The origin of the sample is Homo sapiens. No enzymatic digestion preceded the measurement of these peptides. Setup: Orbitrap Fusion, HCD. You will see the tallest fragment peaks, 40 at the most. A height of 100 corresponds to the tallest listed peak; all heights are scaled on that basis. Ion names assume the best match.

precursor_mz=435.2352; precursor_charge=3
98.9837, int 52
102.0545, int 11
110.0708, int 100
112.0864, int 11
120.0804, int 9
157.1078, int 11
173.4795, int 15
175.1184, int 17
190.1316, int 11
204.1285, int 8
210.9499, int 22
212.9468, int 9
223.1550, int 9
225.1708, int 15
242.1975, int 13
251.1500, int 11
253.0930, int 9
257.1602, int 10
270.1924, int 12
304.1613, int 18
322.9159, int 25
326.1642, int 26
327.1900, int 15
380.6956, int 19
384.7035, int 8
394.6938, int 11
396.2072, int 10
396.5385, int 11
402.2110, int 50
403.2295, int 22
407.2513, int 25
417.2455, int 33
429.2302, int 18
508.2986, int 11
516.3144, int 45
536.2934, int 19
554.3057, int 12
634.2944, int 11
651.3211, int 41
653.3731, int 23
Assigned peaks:
  403.23 y3 +ERV
  516.31 y4 +L
  653.37 y5 +H
  327.19 y5++
  384.70 y6++ +D
  270.19 b2 +RL
  407.25 b3 +H
  204.13 b3++
  536.29 b4 +E
  651.32 b5 +D
  326.16 b5++
  394.69 b6++ +H
  257.16 y2-NH3
  634.29 b5-NH3
  242.20 a2
  508.30 a4
  429.23 parent-H2O+++
  223.16 int LH-CO
  251.15 int LH
  253.09 int DH
  102.05 E immonium
  110.07 H immonium
  112.09 R-NH3 immonium
Possible identities:
#1 RLHEDHLERV, 99%
Mods: none | Calculated mass: 1302.6793 Da | Mass error: +3.4 ppm | Share of listed intensity explained: 58% | Bond coverage: 6 of 9 | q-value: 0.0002 | Protein: Exosome complex component RRP41 (EXOSC4, Q9NPD3) | Precursor neutral mass: 1302.684 Da